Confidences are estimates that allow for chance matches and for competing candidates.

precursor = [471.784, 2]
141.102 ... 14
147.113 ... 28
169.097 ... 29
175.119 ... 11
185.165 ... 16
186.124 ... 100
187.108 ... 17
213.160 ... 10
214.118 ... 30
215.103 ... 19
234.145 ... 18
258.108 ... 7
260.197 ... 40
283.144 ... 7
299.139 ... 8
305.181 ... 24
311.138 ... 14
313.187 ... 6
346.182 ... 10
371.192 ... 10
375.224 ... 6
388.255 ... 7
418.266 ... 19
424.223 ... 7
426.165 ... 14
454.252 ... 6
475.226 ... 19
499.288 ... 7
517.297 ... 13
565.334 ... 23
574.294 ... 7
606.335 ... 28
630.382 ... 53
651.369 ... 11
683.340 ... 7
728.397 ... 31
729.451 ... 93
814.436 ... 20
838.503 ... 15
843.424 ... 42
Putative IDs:
1. NVVLEQLK (0.99)
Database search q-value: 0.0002 | Species: Mus musculus | Order not fixed by the main ion series: N1-V2
Peak identities: 147.113 -> y1+ +K, 260.197 -> y2+ +L, 388.255 -> y3+ +Q, 517.297 -> y4+ +E, 630.382 -> y5+ +L, 729.451 -> y6+ +V, 214.118 -> b2+ +NV, 313.187 -> b3+ +V, 499.288 -> y4-H2O+, 186.124 -> a2+, 185.165 -> internal-VL-CO, 213.160 -> internal-VL, 258.108 -> internal-EQ, 371.192 -> internal-LEQ

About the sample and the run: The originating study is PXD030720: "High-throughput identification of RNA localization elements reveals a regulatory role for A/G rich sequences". Source species: Mus musculus. Protease used: trypsin. Acquired on Q Exactive HF. Where isotope peaks gave a fragment's charge, it was converted to its singly charged m/z.